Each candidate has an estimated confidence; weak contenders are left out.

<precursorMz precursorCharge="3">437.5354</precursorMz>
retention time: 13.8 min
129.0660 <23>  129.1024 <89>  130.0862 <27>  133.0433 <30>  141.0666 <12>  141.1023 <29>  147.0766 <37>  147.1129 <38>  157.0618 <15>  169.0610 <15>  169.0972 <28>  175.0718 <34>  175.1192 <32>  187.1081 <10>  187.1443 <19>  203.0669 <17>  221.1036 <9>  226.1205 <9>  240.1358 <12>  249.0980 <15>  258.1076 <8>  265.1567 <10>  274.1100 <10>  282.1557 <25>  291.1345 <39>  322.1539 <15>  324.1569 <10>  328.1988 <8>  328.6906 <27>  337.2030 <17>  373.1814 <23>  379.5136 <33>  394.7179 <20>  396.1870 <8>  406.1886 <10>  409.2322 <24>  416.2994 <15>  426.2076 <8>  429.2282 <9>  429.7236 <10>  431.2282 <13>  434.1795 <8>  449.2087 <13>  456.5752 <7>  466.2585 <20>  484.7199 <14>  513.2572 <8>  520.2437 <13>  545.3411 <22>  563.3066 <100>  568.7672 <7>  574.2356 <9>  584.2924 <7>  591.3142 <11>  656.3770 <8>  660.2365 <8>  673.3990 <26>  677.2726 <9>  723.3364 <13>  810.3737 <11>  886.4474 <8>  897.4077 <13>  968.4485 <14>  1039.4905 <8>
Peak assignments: [(175.12, "y1 +R"), (409.23, "y3 +PH"), (466.26, "y4 +G"), (563.31, "y5 +P"), (282.16, "y5^2"), (723.34, "y6 +C[Carbamidomethyl]"), (810.37, "y7 +S"), (897.41, "y8 +S"), (449.21, "y8^2"), (968.45, "y9 +A"), (484.72, "y9^2"), (1039.49, "y10 +A"), (520.24, "y10^2"), (568.77, "y11^2 +P"), (379.51, "y11^3"), (175.07, "b2 +SS"), (157.06, "b2-H2O"), (396.19, "b5-H2O"), (147.08, "a2"), (240.14, "int(PAA)"), (133.04, "immonium C(cam)")]
Proposed sequence: SSPAASSC[Carbamidomethyl]PGPHR, firm, 99%
Monoisotopic mass: 1309.5833 Da | Precursor error: +0.8 ppm | Matched intensity: 40% | Backbone bonds with an ion: 10 of 12 | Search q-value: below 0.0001 | Observed mass: 1309.584 Da | Residues whose order the peaks leave open: P11-H12

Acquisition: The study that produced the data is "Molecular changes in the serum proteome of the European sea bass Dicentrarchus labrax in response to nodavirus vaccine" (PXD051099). This one is from Dicentrarchus labrax. Recorded for this sample: material: blood serum. Digestion protease: trypsin. The spectra were recorded on Orbitrap Exploris 480.